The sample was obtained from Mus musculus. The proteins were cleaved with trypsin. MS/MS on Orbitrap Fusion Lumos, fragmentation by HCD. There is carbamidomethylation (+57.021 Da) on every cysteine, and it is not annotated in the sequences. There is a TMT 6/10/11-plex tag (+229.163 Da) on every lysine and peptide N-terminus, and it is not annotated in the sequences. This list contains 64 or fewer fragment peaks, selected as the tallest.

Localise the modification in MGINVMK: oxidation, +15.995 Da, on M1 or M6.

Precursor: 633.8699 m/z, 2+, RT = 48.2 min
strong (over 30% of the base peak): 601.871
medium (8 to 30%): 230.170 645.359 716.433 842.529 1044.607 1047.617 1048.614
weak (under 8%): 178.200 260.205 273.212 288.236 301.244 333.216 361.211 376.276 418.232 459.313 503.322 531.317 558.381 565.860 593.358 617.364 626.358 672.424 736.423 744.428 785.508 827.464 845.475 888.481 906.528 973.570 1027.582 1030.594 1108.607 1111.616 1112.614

It is on M6, making the peptide MGINVM(+15.99)K. Putting the modification on M6 matches b2 at 418.232, b4 at 645.359 and b5 at 744.428; putting it on M1 does not.

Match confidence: 99%
Peaks accounted for: 230.170 is whole tag, 333.216 is a1, 361.211 is b1, 376.276 is y1, 418.232 is b2, 459.313 is y2-CH4SO, 503.322 is a3, 531.317 is b3, 558.381 is y3-CH4SO, 601.871 is p-CH4SO 2+, 617.364 is a4, 645.359 is b4, 672.424 is y4-CH4SO, 716.433 is a5, 736.423 is y4, 744.428 is b5, 785.508 is y5-CH4SO, 827.464 is b6-CH4SO, 842.529 is y6-CH4SO, 906.528 is y6